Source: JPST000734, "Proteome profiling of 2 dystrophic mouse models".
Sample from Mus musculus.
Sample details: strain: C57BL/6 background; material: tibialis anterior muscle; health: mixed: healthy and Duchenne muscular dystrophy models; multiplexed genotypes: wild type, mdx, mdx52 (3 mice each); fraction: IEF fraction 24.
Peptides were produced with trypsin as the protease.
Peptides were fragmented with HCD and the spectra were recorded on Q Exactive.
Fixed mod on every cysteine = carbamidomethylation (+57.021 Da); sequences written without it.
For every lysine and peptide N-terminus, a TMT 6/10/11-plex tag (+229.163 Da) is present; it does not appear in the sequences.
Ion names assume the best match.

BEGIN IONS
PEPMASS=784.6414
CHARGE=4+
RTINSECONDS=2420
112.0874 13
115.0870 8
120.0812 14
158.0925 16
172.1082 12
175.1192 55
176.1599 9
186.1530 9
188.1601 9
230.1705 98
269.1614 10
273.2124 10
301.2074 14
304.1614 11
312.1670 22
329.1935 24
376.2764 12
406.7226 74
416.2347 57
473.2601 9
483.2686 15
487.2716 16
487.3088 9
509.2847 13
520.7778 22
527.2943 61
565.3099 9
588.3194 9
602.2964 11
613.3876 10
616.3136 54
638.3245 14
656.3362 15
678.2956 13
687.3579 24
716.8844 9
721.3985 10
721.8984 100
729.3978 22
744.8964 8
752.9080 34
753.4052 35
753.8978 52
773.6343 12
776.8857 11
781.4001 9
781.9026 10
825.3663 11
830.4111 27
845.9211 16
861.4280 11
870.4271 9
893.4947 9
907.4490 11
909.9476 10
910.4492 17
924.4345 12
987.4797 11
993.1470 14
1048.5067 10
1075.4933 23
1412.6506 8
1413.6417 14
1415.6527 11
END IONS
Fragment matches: y1 at 175.1192, y3 at 329.1935, y5 at 527.2943, y6 at 656.3362, y7 2+ at 406.7226, y9 2+ at 520.7778, y15 3+ at 687.3579, b1 at 301.2074, b2 at 416.2347, b3 at 487.2716, b4 at 616.3136, b5 at 729.3978, b8 at 1075.4933, b9 2+ at 716.8844, b10 2+ at 781.4001, b11 2+ at 845.9211, b12 2+ at 909.9476, b22 3+ at 987.4797, y1-NH3 at 158.0925, y3-NH3 at 312.1670, y5-H2O at 509.2847, y6-H2O at 638.3245, a1 at 273.2124, a4 at 588.3194, internal KE at 487.3088, R-NH3 immonium at 112.0874, F immonium at 120.0812, intact tag at 230.1705, b10 2+ isotope at 781.9026, b12 2+ isotope at 910.4492
Candidate sequences:
1. ADAELCADKEEQFELDREPTPGR picked at isotope +1 (confidence 0.75)
2. ADAELCADKEEQ(deam)FELDREPTPGR (confidence 0.10)
Deamidation and a 13C precursor both add about 1 Da.
From protein: General transcription factor 3C polypeptide 1 (Gtf3c1, Q8K284)
Observed mass: 3134.536 Da (M+1 peak)